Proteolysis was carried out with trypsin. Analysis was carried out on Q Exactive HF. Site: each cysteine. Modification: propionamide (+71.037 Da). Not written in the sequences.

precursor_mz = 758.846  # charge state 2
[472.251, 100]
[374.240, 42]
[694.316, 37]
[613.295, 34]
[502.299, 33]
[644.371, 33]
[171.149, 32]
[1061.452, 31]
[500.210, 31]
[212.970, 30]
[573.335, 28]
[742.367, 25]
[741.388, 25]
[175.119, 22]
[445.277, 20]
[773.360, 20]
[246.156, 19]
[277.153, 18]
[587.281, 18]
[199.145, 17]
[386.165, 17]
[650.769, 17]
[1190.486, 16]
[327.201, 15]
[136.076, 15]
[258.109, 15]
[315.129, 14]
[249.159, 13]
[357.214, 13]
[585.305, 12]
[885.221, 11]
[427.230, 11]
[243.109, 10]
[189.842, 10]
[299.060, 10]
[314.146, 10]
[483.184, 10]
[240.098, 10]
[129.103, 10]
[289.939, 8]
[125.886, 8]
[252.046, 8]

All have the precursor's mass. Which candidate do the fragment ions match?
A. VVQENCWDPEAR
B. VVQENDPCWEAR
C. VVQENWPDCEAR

Answer: A
b and y ion matches: 9 for A, 6 for B and 6 for C.

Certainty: secure, 99%
Peak identities: 472.251 (y4), 171.149 (a2), 1061.452 (y8), 175.119 (y1), 773.360 (y6), 246.156 (y2), 587.281 (y5), 199.145 (b2), 650.769 (y10-H2O(2+)), 1190.486 (y9), 327.201 (b3)